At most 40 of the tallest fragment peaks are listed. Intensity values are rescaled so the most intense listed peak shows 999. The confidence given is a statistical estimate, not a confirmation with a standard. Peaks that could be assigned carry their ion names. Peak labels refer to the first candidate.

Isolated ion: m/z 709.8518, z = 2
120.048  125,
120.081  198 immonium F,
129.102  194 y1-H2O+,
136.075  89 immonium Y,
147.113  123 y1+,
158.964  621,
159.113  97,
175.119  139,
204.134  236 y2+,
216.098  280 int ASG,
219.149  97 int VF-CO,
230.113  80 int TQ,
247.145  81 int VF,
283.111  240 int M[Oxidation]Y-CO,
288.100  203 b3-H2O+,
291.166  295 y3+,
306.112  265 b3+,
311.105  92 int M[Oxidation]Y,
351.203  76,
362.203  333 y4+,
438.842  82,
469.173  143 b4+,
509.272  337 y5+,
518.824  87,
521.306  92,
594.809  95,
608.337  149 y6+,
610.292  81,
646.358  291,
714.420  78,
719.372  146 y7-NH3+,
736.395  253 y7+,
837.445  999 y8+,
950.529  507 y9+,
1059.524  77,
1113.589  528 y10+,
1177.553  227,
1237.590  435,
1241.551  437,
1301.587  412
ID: GTM[Oxidation]YLTQVFASGK, probability 99%
Modified residues: oxidation on M3; Calculated monoisotopic mass: 1417.6912 Da; Share of listed intensity explained: 63%; Bonds covered: 10 of 12; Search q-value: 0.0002; Source protein: Oxidoreductase protein family (NCAV_0570, A0A2K5AQ34); Precursor neutral mass: 1417.689 Da; Order not shown by the fragments: G1-M3

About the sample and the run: Organism: Candidatus Nitrosocaldus cavascurensis. Sample details: material: cell membrane fraction; medium: freshwater medium with 1 mM ammonium chloride and 1 mM pyruvate; setting: bioreactor batch culture at 68 °C, pH 7.0; extract: n-dodecyl-beta-D-maltoside solubilized membrane proteins, blue-native PAGE gel bands. The digest was prepared with trypsin. The mass spectrometer was Q Exactive HF. Fragment peaks have been charge-reduced to 1+ wherever their charge could be determined.